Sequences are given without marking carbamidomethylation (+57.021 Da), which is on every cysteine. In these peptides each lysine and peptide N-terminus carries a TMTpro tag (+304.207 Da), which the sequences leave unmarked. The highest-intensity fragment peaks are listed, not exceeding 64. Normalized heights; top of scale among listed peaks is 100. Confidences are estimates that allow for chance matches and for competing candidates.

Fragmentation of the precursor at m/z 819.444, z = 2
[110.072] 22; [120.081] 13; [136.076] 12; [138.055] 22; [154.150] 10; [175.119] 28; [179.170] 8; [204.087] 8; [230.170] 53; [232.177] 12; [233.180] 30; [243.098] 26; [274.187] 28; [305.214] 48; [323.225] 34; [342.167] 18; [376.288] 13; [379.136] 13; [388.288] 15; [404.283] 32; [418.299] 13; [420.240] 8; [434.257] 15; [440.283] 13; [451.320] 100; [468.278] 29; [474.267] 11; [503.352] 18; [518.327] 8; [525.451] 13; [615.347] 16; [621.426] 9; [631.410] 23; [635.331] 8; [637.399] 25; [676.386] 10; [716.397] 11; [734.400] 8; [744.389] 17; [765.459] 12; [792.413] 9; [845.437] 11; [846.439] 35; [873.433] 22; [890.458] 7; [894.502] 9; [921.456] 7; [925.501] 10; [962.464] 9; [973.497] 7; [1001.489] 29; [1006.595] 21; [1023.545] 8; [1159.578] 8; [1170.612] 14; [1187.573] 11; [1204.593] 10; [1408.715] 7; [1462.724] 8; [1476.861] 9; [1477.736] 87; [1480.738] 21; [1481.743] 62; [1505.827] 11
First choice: YFEEQWK (0.99)
PTMs: only the fixed ones
Molecular formula: C66[13C]14H114N12[15N]4O20
Theoretical neutral mass: 1636.8746 Da
Intensity explained: 33%
Bond coverage: 6 of 6
Organism: Python bivittatus
Matched peaks:
120.081 → imm. F
136.076 → imm. Y
305.214 → tag ion
440.283 → a1
451.320 → y1
468.278 → b1
615.347 → b2
637.399 → y2
716.397 → a3
744.389 → b3
765.459 → y3
845.437 → a4
873.433 → b4
894.502 → y4
973.497 → a5
1001.489 → b5
1023.545 → y5
1159.578 → a6
1170.612 → y6
1187.573 → b6

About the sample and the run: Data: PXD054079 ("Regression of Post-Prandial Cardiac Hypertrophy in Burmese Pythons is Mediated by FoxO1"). The specimen is from Python bivittatus. Conditions of this sample: material: heart ventricle tissue; mixed: pooled feeding timepoints (TMT multiplex). Cleaved with trypsin. Spectra were acquired on Q Exactive HF-X. Multiply charged fragments may be listed at their singly charged m/z, since the data were charge-deconvoluted.